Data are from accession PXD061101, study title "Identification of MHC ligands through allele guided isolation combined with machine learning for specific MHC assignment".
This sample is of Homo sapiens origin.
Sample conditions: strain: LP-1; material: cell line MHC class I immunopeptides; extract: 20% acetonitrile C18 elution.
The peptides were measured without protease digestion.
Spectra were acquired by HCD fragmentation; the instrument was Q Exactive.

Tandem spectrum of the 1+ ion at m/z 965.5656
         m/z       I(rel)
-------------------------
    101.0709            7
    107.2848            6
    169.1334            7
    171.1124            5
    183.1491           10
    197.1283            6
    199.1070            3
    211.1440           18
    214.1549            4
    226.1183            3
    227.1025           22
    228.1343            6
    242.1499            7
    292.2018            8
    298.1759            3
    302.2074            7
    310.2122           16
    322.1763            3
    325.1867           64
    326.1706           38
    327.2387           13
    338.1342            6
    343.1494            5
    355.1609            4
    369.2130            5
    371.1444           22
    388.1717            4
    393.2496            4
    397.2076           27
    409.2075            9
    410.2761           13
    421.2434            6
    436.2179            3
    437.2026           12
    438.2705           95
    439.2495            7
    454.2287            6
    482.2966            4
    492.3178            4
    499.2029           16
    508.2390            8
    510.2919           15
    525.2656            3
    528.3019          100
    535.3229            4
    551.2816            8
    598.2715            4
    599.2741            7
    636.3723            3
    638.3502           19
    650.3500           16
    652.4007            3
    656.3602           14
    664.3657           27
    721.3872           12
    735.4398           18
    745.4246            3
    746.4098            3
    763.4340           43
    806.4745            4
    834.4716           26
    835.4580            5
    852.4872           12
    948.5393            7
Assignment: LPVQPEVAL
Posterior probability: 0.99
Elemental formula: C45H76N10O13 | Calculated monoisotopic mass: 964.5593 Da | Mass error: -1.0 ppm | Bonds covered: 8 of 8 | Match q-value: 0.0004 | Source protein: Serine/arginine repetitive matrix protein 2 (SRRM2, Q9UQ35) | Species: Homo sapiens | Order not fixed by the main ion series: none
Peak labels:
528.30  y5
438.27  b4
325.19  int(PVQ)
763.43  b7
326.17  int(PEV)
664.37  b6
397.21  int(PEVA)
834.47  b8
227.10  int(PE)
638.35  y6-H2O
735.44  a7
211.14  b2
310.21  b3
650.35  int(PVQPEV)
510.29  y5-H2O
656.36  y6
410.28  a4
852.49  y8
183.15  a2
551.28  int(PVQPE)
101.07  imm(Q)
169.13  int(PV-CO)
302.21  y3
948.54  prec-NH3
454.23  int(VQPE)
421.24  b4-NH3
197.13  int(PV)
228.13  int(VQ)
835.46  y8-NH3
171.11  int(VA)
806.47  a8
535.32  b5
355.16  int(QPE)
636.37  a6
746.41  b7-NH3
199.11  int(PE-CO)
745.42  b7-H2O
226.12  int(QP)